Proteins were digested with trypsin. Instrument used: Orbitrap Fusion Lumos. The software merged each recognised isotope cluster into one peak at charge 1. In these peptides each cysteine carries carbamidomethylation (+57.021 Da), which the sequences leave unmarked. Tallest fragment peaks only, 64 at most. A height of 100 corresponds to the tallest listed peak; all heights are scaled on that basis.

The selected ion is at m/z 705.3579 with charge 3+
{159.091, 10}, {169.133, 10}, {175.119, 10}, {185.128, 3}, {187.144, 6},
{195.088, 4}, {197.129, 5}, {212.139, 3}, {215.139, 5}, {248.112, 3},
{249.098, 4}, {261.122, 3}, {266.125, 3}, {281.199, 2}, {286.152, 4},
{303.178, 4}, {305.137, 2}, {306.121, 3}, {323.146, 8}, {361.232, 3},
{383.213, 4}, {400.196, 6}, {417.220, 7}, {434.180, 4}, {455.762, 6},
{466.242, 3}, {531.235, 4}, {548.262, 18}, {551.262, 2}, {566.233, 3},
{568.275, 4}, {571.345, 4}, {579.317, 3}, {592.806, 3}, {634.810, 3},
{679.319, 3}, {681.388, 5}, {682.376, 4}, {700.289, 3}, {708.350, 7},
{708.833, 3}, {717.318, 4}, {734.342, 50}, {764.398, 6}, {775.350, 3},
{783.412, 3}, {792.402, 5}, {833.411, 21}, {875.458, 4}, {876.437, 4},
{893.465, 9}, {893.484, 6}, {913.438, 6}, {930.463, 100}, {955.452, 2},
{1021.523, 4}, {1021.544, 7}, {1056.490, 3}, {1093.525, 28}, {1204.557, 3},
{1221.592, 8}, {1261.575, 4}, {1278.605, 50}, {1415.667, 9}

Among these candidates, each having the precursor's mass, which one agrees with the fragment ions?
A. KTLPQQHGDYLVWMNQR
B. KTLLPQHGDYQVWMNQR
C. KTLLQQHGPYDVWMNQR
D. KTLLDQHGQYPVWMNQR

Answer: D

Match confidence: 0.99
Fragment matches: y7 (930.463) | y10 (1278.605) | y5 (734.342) | y8 (1093.525) | y6 (833.411) | y4 (548.262) | int PV-CO (169.133) | immonium W (159.091) | y1 (175.119) | y11 (1415.667) | y9 (1221.592) | int QHG (323.146) | b9 (1021.544) | y3 (417.220) | int TL-CO (187.144) | b8 (893.484) | y3-NH3 (400.196) | y7-NH3 (913.438) | b6-H2O (681.388) | int PV (197.129) | int TL (215.139) | int HG (195.088) | b6-NH3 (682.376) | y10-NH3 (1261.575) | y2 (303.178) | y2-NH3 (286.152) | b5 (571.345) | y4-NH3 (531.235) | y5-NH3 (717.318) | int YP (261.122) | y9-NH3 (1204.557) | b2-H2O (212.139) | b10++ (592.806) | int QH (266.125)